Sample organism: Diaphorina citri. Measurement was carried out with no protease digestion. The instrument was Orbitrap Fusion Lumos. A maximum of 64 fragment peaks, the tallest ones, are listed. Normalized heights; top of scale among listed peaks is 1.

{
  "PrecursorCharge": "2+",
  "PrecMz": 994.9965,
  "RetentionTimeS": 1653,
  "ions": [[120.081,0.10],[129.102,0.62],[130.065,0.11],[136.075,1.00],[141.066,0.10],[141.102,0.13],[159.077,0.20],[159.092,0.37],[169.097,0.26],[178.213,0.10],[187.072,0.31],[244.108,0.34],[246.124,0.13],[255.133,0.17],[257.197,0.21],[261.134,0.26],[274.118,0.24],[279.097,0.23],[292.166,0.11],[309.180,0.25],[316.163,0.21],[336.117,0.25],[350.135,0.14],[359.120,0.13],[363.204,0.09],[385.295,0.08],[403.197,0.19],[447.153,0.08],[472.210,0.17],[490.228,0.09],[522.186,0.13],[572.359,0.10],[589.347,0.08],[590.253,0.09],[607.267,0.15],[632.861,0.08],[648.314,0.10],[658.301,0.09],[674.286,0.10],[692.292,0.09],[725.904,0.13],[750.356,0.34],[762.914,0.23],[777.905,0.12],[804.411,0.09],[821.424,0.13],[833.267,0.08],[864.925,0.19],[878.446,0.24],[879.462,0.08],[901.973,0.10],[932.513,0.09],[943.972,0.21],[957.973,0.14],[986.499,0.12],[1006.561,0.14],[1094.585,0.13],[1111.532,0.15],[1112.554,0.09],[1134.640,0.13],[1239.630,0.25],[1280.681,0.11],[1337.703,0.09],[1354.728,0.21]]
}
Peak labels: 120.081 [F immonium], 136.075 [Y immonium], 141.102 [internal-PA-CO], 159.077 [a2], 159.092 [W immonium], 169.097 [internal-PA], 187.072 [b2], 246.124 [internal-SW-CO], 257.197 [internal-KK], 261.134 [y2], 274.118 [internal-SW], 279.097 [internal-YD], 292.166 [internal-YK], 336.117 [internal-YDG], 350.135 [b3], 385.295 [internal-KKK], 403.197 [internal-PAFS], 447.153 [b4-H2O], 490.228 [internal-PAFSS], 522.186 [b5], 674.286 [b7-H2O], 692.292 [b7], 725.904 [y13-NH3^2], 750.356 [y7], 762.914 [y14^2], 777.905 [b14^2], 821.424 [b15^2], 864.925 [b16^2], 878.446 [y8], 901.973 [y16^2], 957.973 [b17^2], 986.499 [precursor-NH3^2], 1006.561 [y9], 1111.532 [b10], 1134.640 [y10], 1239.630 [b11], 1280.681 [y11-NH3], 1337.703 [y12-NH3], 1354.728 [y12]
Shortlist: {"GEYDGLGYKKKPAFSSWG-(amid)": "confident"}
Molecular formula: C93H133N23O26; Calculated mass: 1987.9792 Da; Mass error: -0.4 ppm; Explained intensity: 67%; Backbone bonds with an ion: 14 of 17; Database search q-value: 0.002; Measured neutral mass: 1987.978 Da; Order taken from the database: G1-E2, P12-F14